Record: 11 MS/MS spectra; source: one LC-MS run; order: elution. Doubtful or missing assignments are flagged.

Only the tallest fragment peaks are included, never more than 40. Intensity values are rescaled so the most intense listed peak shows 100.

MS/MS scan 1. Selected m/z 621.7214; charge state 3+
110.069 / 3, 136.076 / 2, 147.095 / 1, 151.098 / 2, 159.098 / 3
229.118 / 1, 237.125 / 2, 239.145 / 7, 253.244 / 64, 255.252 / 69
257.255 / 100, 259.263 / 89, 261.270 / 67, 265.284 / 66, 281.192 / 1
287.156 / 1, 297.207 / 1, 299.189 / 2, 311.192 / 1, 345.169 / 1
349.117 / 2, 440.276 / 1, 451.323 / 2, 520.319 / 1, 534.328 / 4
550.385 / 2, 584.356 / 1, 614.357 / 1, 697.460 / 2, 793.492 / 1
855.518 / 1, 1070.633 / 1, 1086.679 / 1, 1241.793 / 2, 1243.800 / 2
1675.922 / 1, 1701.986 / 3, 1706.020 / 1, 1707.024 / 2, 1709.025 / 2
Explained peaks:
* 451.323 = y1 +K(+304.21)
* 550.385 = y2 +V
* 697.460 = y3 +F
* 534.328 = b5^2+
Shortlist:
1) (+304.21)-GK(+304.21)DSAVFVK(+304.21) (probable)
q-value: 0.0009

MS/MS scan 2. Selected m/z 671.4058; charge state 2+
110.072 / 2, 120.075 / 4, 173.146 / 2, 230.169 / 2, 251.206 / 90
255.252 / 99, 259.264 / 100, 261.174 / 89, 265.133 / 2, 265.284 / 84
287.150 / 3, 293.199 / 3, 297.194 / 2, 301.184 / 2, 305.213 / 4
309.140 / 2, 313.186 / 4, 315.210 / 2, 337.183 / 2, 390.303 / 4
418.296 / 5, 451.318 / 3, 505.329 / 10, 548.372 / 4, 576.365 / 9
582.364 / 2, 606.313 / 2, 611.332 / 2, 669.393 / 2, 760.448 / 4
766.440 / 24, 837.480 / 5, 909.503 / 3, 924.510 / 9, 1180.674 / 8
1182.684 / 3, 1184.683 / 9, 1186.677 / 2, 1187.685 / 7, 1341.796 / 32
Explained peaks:
* 451.318 = y1 +K(+304.21)
* 582.364 = y2 +M
* 669.393 = y3 +S
* 766.440 = y4 +P
* 837.480 = y5 +A
* 924.510 = y6 +S
* 418.296 = b1 +(+304.21)-I
* 505.329 = b2 +S
* 576.365 = b3 +A
* 760.448 = b5 +PS
* 390.303 = a1
* 548.372 = a3
* 1341.796 = prec
* 305.213 = cleaved tag
Shortlist:
1) (+304.21)-ISAPSMK(+304.21) (probable)
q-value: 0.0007

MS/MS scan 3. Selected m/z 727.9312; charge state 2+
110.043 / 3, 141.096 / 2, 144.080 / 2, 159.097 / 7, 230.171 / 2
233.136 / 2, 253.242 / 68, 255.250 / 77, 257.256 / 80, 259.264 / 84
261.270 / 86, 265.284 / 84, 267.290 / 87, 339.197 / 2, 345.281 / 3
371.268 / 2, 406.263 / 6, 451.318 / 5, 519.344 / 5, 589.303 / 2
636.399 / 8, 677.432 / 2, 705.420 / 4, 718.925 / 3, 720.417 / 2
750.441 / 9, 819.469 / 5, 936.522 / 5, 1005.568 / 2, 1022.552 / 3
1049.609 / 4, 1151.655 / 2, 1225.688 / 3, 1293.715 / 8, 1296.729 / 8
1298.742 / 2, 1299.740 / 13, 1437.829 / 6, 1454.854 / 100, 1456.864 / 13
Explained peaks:
* 451.318 = y1 +K(+304.21)
* 636.399 = y3 +GQ
* 750.441 = y4 +N
* 936.522 = y5 +W
* 1049.609 = y6 +L
* 406.263 = b1 +(+304.21)-T
* 519.344 = b2 +L
* 705.420 = b3 +W
* 819.469 = b4 +N
* 677.432 = a3
* 718.925 = prec-18^2+
* 1454.854 = prec
Shortlist:
1) (+304.21)-TLWNGQK(+304.21) (probable)
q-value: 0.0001

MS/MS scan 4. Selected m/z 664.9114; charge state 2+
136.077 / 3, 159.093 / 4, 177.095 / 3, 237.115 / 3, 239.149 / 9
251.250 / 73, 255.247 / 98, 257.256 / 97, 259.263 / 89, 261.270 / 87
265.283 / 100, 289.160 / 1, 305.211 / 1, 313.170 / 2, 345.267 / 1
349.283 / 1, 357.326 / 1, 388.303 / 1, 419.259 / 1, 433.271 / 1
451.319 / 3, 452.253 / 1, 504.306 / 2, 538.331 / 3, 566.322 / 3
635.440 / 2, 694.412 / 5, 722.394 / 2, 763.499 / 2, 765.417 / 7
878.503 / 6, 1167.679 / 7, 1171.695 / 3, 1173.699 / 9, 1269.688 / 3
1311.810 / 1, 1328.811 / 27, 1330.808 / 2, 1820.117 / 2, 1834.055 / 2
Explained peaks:
* 451.319 = y1 +K(+304.21)
* 635.440 = y3 +AL
* 763.499 = y4 +Q
* 419.259 = b2 +(+304.21)-GG
* 566.322 = b3 +F
* 765.417 = b5 +QA
* 878.503 = b6 +L
* 538.331 = a3
* 1328.811 = prec
* 305.211 = cleaved tag
Shortlist:
1) (+304.21)-GGFQALK(+304.21) (probable)
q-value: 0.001

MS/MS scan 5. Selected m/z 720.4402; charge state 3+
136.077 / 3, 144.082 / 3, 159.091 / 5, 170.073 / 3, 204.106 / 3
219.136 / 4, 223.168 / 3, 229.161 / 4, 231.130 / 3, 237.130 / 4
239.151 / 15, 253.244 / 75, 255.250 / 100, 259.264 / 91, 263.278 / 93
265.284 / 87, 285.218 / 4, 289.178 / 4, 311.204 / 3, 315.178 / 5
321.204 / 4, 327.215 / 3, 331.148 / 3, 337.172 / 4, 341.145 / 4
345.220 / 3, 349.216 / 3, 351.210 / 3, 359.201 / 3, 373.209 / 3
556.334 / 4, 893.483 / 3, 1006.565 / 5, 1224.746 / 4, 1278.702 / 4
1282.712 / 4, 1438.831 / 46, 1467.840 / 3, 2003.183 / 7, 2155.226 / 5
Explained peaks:
* 556.334 = b5^2+
* 1224.746 = b6 +L
* 1467.840 = b8 +WG
* 159.091 = imm W
Shortlist:
1) (+304.21)-K(+304.21)SADTLWGIQK(+304.21) (probable)
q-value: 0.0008

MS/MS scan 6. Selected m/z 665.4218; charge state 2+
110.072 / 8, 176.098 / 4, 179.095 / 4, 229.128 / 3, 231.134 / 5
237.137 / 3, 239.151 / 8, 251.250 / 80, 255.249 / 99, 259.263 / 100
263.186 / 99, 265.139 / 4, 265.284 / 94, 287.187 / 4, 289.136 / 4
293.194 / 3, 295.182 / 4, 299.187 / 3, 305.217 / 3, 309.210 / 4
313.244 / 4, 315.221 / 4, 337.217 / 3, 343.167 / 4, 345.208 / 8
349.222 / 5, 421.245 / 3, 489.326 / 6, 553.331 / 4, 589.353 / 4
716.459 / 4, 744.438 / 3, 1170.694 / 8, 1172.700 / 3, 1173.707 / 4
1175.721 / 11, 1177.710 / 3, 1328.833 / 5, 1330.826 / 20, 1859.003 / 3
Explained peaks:
* 553.331 = b2 +(+304.21)-FT
* 305.217 = cleaved tag
Shortlist:
1) (+304.21)-FTVLGGK(+304.21) (uncertain)

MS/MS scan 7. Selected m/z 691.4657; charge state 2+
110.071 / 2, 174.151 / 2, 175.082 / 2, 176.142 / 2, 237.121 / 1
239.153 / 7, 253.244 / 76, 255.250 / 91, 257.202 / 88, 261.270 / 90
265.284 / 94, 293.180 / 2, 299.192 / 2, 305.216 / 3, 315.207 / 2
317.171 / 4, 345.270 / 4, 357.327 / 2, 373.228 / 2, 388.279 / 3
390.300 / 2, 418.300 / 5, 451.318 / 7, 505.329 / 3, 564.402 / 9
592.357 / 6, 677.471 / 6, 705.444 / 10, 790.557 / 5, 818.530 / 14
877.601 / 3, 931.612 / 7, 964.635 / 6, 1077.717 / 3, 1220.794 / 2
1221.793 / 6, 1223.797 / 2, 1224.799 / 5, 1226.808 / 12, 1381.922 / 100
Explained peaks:
* 451.318 = y1 +K(+304.21)
* 564.402 = y2 +I
* 877.601 = y5 +SLL
* 964.635 = y6 +S
* 418.300 = b1 +(+304.21)-L
* 505.329 = b2 +S
* 592.357 = b3 +S
* 705.444 = b4 +L
* 818.530 = b5 +L
* 931.612 = b6 +I
* 390.300 = a1
* 1381.922 = prec
* 305.216 = cleaved tag
Shortlist:
1) (+304.21)-LSSLLIK(+304.21) (probable)
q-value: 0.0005

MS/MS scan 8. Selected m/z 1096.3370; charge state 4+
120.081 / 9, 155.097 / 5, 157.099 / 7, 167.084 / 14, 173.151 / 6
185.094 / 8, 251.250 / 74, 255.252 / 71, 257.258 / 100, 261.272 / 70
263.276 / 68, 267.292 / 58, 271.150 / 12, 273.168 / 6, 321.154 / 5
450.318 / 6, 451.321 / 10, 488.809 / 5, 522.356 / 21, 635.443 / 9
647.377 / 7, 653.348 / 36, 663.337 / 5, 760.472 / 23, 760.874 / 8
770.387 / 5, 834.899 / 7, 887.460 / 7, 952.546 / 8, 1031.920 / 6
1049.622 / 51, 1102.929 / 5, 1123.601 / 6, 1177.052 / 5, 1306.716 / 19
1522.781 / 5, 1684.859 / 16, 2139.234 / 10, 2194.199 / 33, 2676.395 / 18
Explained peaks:
* 451.321 = y1 +K(+304.21)
* 522.356 = y2 +A
* 635.443 = y3 +L
* 952.546 = y6 +STE
* 1049.622 = y7 +P
* 647.377 = b3 +(+304.21)-GWV
* 760.472 = b4 +L
* 1684.859 = b12-18
* 120.081 = imm F
Shortlist:
1) (+304.21)-GWVLGPNNYYSFASQQQK(+304.21)PEDTTIPSTELAK(+304.21) (uncertain)

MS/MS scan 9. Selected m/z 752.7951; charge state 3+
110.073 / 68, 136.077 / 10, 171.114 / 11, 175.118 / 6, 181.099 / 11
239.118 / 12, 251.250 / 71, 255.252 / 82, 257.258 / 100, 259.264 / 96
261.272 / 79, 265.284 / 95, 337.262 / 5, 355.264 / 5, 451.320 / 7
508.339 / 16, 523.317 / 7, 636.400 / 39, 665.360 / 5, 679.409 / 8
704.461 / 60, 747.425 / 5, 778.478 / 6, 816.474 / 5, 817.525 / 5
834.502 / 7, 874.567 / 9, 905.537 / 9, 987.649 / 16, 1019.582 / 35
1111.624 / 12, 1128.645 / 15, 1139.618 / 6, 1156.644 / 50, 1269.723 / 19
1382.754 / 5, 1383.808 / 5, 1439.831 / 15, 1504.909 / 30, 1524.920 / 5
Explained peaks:
* 451.320 = y1 +K(+304.21)
* 508.339 = y2 +G
* 704.461 = y4 +PV
* 874.567 = y6 +GL
* 987.649 = y7 +L
* 523.317 = b2 +(+304.21)-FA
* 636.400 = b3 +L
* 834.502 = b5 +PT
* 905.537 = b6 +A
* 1019.582 = b7 +N
* 1156.644 = b8 +H
* 1269.723 = b9 +I
* 1439.831 = b11 +LG
* 1139.618 = b8-17
* 816.474 = b13-18^2+
* 1128.645 = a8
* 110.073 = imm H
Shortlist:
1) (+304.21)-FALPTANHILGLPVGK(+304.21) (secure)
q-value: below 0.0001

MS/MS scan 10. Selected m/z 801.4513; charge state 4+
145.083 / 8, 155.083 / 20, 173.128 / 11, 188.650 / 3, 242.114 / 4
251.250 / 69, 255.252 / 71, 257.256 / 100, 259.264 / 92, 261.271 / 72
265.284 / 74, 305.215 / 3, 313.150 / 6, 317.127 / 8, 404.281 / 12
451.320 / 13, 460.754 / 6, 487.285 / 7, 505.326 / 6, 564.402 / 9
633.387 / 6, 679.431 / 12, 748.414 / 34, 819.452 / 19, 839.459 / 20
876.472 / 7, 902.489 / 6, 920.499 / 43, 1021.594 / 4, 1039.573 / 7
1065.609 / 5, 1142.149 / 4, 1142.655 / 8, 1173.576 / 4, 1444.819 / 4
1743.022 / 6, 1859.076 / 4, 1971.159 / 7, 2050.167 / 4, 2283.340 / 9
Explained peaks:
* 451.320 = y1 +K(+304.21)
* 564.402 = y2 +L
* 679.431 = y3 +D
* 839.459 = y4 +C(+57.02)
* 1039.573 = y6 +SL
* 1743.022 = y10
* 1971.159 = y12 +LD
* 1021.594 = y13^2+ +A
* 1142.149 = y16^2+ +PGS
* 404.281 = b1 +(+304.21)-V
* 505.326 = b2 +T
* 633.387 = b3 +Q
* 748.414 = b4 +D
* 819.452 = b5 +A
* 920.499 = b6 +T
* 902.489 = b6-18
* 242.114 = internal PGS
* 313.150 = internal PGSA
* 305.215 = cleaved tag
* 1142.655 = y16^2+ isotope
Shortlist:
1) (+304.21)-VTQDATPGSALDK(+304.21)VTASLC(+57.02)DLK(+304.21) (secure)
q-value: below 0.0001

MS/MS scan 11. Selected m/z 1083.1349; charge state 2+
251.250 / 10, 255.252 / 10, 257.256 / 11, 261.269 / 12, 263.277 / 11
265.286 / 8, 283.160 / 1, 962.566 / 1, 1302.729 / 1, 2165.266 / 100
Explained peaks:
* 962.566 = b7
* 2165.266 = prec
Shortlist:
1) (+304.21)-LMITGAAPVSATVLTFLR (uncertain)

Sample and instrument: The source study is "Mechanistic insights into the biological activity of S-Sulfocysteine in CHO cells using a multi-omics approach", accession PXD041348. Source species: Cricetulus griseus. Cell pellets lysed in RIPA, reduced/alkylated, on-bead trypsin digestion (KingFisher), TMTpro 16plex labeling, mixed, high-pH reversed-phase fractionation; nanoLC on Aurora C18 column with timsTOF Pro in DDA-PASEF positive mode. Sample details: run type: fraction series; strain: CHO-K1 GS; material: cells; extract: tryptic peptides, high pH reversed-phase fraction; fraction: fraction 4. Digestion: trypsin. Data acquired on timsTOF Pro.